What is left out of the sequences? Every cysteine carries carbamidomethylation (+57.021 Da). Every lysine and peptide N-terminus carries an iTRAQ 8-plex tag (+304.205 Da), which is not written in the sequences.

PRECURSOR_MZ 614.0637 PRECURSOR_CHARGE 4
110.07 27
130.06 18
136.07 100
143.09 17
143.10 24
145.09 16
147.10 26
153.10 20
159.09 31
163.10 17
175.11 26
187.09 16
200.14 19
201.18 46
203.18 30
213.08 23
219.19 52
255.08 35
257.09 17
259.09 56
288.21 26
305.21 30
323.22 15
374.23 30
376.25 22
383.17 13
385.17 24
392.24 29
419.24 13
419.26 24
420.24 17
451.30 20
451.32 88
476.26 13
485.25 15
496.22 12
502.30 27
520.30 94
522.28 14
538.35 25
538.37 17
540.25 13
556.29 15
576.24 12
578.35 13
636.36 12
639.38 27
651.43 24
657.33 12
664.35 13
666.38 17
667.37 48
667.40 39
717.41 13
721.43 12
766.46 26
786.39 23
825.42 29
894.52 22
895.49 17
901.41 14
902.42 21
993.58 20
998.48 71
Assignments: 485.25 (y(3) +YFR) | 556.29 (y(4) +A) | 657.33 (y(5) +T) | 786.39 (y(6) +E) | 901.41 (y(7) +D) | 392.24 (b(1) +S) | 520.30 (b(2) +Q) | 667.37 (b(3) +F) | 993.58 (b(6) +VQV) | 385.17 (y(6)-NH3²⁺) | 502.30 (b(2)-H2O) | 639.38 (a(3)) | 305.21 (cleaved tag)
Suggested sequence: SQFVQVFNNSPDETAYFR
P(correct): 99%
Next best: none found
Modified residues: only the fixed ones
Formula: C104[13C]7H161N28[15N]O34
Theoretical neutral mass: 2452.1966 Da
Intensity explained: 22%
Bonds covered: 9 of 17

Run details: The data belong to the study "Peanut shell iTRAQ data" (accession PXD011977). Origin (species): Arachis hypogaea. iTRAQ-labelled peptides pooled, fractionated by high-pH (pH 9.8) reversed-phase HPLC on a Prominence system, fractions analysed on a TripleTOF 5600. Protease used: trypsin. The data come from TripleTOF 5600.